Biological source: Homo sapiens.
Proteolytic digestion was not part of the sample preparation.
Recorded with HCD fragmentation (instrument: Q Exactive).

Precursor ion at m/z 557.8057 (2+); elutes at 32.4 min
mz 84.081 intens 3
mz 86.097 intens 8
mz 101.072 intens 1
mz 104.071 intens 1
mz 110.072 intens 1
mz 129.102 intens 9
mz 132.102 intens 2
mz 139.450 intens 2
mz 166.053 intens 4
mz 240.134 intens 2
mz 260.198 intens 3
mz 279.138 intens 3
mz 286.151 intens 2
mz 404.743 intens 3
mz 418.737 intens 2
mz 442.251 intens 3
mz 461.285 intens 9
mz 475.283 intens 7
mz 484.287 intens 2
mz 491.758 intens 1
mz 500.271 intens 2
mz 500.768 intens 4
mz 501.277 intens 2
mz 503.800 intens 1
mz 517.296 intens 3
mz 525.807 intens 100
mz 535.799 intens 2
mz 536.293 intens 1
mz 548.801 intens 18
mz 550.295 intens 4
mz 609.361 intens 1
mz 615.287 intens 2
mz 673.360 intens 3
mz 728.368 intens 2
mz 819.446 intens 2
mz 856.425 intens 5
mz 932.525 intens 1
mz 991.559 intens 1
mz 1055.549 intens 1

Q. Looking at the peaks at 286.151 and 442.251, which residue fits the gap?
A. The two peaks differ by 156.100; this matches arginine (R), residue mass 156.101.

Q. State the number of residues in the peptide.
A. 9 residues long.

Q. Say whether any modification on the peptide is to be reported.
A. The answer is yes: oxidation on M9.

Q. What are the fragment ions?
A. 166.053 y1, 279.138 y2, 673.360 y6, 286.151 b2, 442.251 b3, 418.737 b7++, 475.283 b8++, 609.361 y6-CH4SO, 819.446 b7-NH3, 932.525 b8-NH3, 525.807 parent-CH4SO++, 548.801 parent-H2O++, 86.097 imm(L/I)

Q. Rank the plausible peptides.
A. RERPPTVIM[Oxidation] (0.99)

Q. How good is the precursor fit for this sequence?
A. Calc. m/z 557.8055, error +0.3 ppm.

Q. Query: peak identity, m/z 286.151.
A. At m/z 286.151: b2, corresponding to the first 2 residues (RE), charge 1+.